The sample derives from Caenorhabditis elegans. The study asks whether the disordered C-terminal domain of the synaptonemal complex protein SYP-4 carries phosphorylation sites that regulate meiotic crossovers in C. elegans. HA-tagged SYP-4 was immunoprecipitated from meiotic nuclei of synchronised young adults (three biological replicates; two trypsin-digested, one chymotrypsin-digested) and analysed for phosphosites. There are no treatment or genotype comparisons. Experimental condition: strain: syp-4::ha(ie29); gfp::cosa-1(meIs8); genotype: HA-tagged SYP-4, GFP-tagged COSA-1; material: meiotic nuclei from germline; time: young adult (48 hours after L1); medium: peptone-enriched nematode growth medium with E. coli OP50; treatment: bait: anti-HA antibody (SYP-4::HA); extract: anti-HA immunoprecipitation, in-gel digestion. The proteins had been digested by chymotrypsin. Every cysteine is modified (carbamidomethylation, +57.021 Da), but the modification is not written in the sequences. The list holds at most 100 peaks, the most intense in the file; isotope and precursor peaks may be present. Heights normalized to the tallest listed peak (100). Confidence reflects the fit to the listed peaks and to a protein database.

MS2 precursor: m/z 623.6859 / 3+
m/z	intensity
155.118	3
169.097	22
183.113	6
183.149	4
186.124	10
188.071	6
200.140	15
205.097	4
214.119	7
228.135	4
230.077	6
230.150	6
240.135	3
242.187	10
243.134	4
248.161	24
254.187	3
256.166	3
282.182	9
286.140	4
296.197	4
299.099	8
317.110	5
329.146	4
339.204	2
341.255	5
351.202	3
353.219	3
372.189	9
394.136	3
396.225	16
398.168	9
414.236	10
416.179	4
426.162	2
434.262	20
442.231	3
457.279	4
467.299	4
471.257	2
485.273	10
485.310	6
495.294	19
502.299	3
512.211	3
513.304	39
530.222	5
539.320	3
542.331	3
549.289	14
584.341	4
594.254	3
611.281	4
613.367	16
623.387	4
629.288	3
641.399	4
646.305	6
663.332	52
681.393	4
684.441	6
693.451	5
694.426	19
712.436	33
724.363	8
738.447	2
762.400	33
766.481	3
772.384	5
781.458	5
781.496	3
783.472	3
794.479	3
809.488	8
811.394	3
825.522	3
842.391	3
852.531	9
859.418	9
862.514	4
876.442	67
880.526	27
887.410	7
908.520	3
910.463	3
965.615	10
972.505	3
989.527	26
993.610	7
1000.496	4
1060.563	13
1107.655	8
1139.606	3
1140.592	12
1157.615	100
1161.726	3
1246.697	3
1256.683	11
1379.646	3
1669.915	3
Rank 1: AKGDLKVPAINVNDSVTK (99%)
Elemental formula: C81H141N23O27 | Monoisotopic mass: 1868.0367 Da | Precursor mass error: -0.5 ppm | Matched intensity: 77% | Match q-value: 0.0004 | Source protein: Adenosylhomocysteinase (ahcy-1, P27604) | Organism: Caenorhabditis elegans | Cleavage: one end was not made by the enzyme
Fragment matches: 169.097 is internal PA, 183.113 is b2-NH3+, 186.124 is internal KG, 200.140 is b2+, 214.119 is internal NV, 228.135 is internal IN, 230.077 is internal ND, 230.150 is y2-H2O+, 240.135 is b3-NH3+, 242.187 is internal LK, 248.161 is y2+, 282.182 is internal PAI, 286.140 is internal GDL, 299.099 is internal NDS-H2O, 317.110 is internal NDS, 329.146 is internal VND, 341.255 is internal LKV, 372.189 is b4+, 396.225 is internal PAIN, 414.236 is internal KGDL, 416.179 is internal VNDS, 434.262 is y4+, 457.279 is a5+, 485.273 is b5+, 495.294 is internal PAINV, 549.289 is y5+, 613.367 is b6+, 646.305 is y6-NH3+, 663.332 is y6+, 684.441 is a7+, 694.426 is b7-H2O+, 712.436 is b7+, 762.400 is y7+, 781.496 is a8+, 809.488 is b8+, 852.531 is a9+, 859.418 is y8-NH3+, 862.514 is b9-H2O+, 876.442 is y8+, 880.526 is b9+, 965.615 is a10+, 972.505 is y9-NH3+, 989.527 is y9+, 993.610 is b10+, 1060.563 is y10+, 1107.655 is b11+, 1139.606 is y11-H2O+, 1140.592 is y11-NH3+, 1157.615 is y11+, 1256.683 is y12+, 1669.915 is y16+